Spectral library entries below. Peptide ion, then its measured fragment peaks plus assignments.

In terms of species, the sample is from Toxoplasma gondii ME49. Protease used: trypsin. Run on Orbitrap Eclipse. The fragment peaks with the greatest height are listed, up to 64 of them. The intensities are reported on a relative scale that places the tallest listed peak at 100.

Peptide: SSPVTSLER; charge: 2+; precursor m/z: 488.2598
84.044 15 Imm-E-H2O
84.080 22
86.096 65 Imm-L/I
87.055 8
101.070 6
101.108 6
102.054 13 Imm-E
110.071 20
112.086 6 Imm-R-NH3
116.070 6
120.081 12
129.066 10
129.102 30
130.085 7
133.043 7
136.075 11
147.076 15 a2
147.113 7
158.092 6 y1-NH3
159.113 11
169.133 38 PV-CO internal
171.076 6 TS-H2O internal
173.128 7 VT-CO internal
175.072 8 b2
175.119 35 y1
181.500 8
183.113 7 VT-H2O internal
185.130 6
186.724 6
189.088 6 TS internal
197.128 21 PV internal
201.123 18 VT internal
240.096 6
244.166 11
322.187 12
324.165 12
341.681 6
345.176 6
392.222 10 y7-H2O^2+
401.227 55 y7^2+
434.224 6
437.736 16
450.247 10
476.232 6
479.250 12 parent-H2O^2+
504.278 16 y4
591.309 15
605.326 100 y5
610.278 10
641.340 6
704.391 28 y6
706.371 12
713.343 6
719.385 8
775.420 7
777.414 10
801.446 43 y7
832.248 6
862.451 8
Estimated probability: 99%

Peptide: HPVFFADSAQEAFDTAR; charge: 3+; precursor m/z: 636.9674
104.088 13
110.071 17 Imm-H
111.514 13
119.066 16
120.081 75 Imm-F
129.066 25
129.102 42
130.086 16
136.075 23
159.077 19 SA internal
169.133 33
173.128 35
175.120 35 y1
181.497 59
201.123 43
209.625 20
235.115 28 b2
249.122 22
258.110 34 QE internal
272.171 22
316.177 38 b3-H2O
347.204 71 y3
365.543 23
420.719 20
451.208 23 b8^2+
462.231 48 y4
594.807 26
609.302 100 y5
623.308 26
628.331 48 b5
644.302 27
680.340 98 y6
699.362 37 b6
702.383 28
703.387 36
797.377 24
809.383 98 y7
814.399 30 b7
883.413 38 b8-H2O
884.408 50
901.416 42 b8
920.418 37 y8-NH3
937.446 47 y8
940.480 41
972.467 43 b9
Estimated probability: 99%

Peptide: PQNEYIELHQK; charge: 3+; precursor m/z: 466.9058
101.071 8 Imm-Q
102.055 10 Imm-E
110.071 24 Imm-H
115.087 9
119.680 5
120.081 32
129.102 14 y1-H2O
132.076 7
133.062 6
136.075 59 Imm-Y
136.217 7
143.117 9
147.114 9 y1
175.119 29
181.498 12
185.128 7
195.077 8
217.134 15
226.082 12
226.119 24 b2
227.118 9
243.109 16
245.129 10
255.113 35
257.161 14 y2-H2O
258.146 15 y2-NH3
266.123 13
272.171 15
274.188 83
275.171 12 y2
280.132 9
325.119 20
340.163 26 b3
342.145 15
379.209 10 LHQ internal
380.194 20 ELH internal
389.214 8
409.709 10
412.231 26 y3
441.211 13 a4
445.253 14
449.179 21
449.713 23
457.754 9
469.205 64 b4
525.317 20 y4
545.234 10
557.269 12
574.297 100
592.322 54
619.324 10
625.227 14
632.271 30 b5
636.348 11 y5-H2O
654.359 41 y5
656.339 8
691.390 44
721.365 47
767.437 20 y6
818.419 9
820.354 10
Estimated probability: 99%

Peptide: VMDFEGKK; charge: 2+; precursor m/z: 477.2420
78.714 2
84.081 12 Imm-K-NH3
86.096 2
96.977 2
101.070 2
104.053 12 Imm-M
110.071 6
113.071 9
120.081 6 Imm-F
129.102 30 y1-H2O
130.086 6 y1-NH3
147.113 11 y1
155.118 65
161.074 4
175.119 4
177.102 2
182.046 4
186.124 17 GK internal
186.704 2
189.070 3
203.121 76 a2
204.135 3
226.119 3
231.117 10 b2
235.109 8 DF-CO internal
244.166 6
247.076 4 MD internal
263.070 5
263.103 10 DF internal
275.209 5 y2
277.120 3 FE internal
297.157 5 EGK-H2O internal
300.703 2
315.167 5 EGK internal
332.230 24 y3
346.145 6 b3
348.133 2
392.146 5 DFE internal
394.144 5 MDF internal
413.251 6
427.709 8 y7^2+
443.262 5 y4-H2O
449.162 4
460.224 3
461.274 9 y4
462.242 2
468.772 4
513.279 2
514.280 5
523.187 3 MDFE internal
547.289 2
547.791 3
577.269 4
578.284 3
595.275 4
608.341 26 y5
705.359 4 y6-H2O
706.341 5 y6-NH3
708.313 3
723.368 100 y6
745.447 4
825.387 4
854.408 76 y7
Estimated probability: 99%

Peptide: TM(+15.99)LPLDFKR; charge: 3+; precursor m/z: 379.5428
84.044 13
84.080 14 Imm-K-NH3
86.096 76 Imm-L/I
101.070 8
110.070 9
120.080 91 Imm-F
124.038 7
129.101 46
136.075 15
141.101 7
145.097 23
147.112 10
150.054 15
151.062 21
157.096 22
157.133 46
158.092 8 y1-NH3
167.081 20
168.064 8
169.133 29
173.091 7
175.118 88 y1
183.148 49 LP-CO internal
185.091 22 b2-CH4SO
185.127 8
185.165 8
197.127 8
201.123 7
211.143 21 LP internal
214.053 24
217.131 8 y3-NH3^2+
225.644 90 y3^2+
226.151 9
231.079 9 b2-H2O
233.131 38
235.107 8
249.090 46 b2
252.170 9
270.181 8
280.165 7
286.140 10
286.186 12 y2-NH3
298.176 9 b3-CH4SO
303.214 66 y2
326.170 35 PLD internal
339.701 9 y5^2+
362.174 16 b3
388.226 74 y6^2+
401.287 21
433.253 10 y3-NH3
439.255 12 LPLD internal
449.761 9
450.282 68 y3
545.331 8
565.309 100 y4
573.335 51
661.365 10 y5-NH3
678.392 87 y5
688.379 7
758.420 7 y6-NH3
775.445 100 y6
850.467 9
851.458 7
898.510 7
Estimated probability: 99%

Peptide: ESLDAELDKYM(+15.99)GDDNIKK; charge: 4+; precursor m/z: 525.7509
120.081 13
126.054 22
129.093 9
129.102 97 y1-H2O
130.086 11 y1-NH3
136.075 19 Imm-Y
147.113 29 y1
155.081 14
157.097 12
159.076 60 DA-CO internal
171.076 23
173.092 36 AE-CO internal
173.128 37 SL-CO internal
183.113 11 SL-H2O internal
187.071 42 DA internal
189.087 19 a2
197.128 11
199.071 23 b2-H2O
201.087 32 AE internal
201.123 34 SL internal
215.138 12
217.082 13 b2
226.118 9
229.118 39 LD internal
244.130 12 DK internal
256.165 11
266.150 22
270.107 15
275.208 22 y2
284.160 10
294.144 11
312.156 19 b3-H2O
316.113 31 DAE internal
381.179 24
427.182 40 b4-H2O
485.910 16 y12^3+
497.284 26
501.587 19
502.335 18 y4
522.922 43
550.261 22 y9^2+
614.310 37 y10^2+
617.367 23 y5
631.313 11
671.820 89 y11^2+
696.364 15 y12-CH4SO^2+
696.861 17 y12-CH4SO^2+ M+1
719.855 20 y12-NH3^2+
728.364 98 y12^2+
728.864 100 y12^2+ M+1
761.387 15
783.882 22 y13-H2O^2+
784.381 31 y13-NH3^2+
789.415 47 y7
792.886 48 y13^2+
823.450 19
828.389 14 y14^2+
854.419 13
872.447 19 y8-CH4SO
885.918 24 y15^2+
936.458 21 y8
1035.519 14 y9-CH4SO
1099.508 24 y9
1100.496 21
Estimated probability: 99%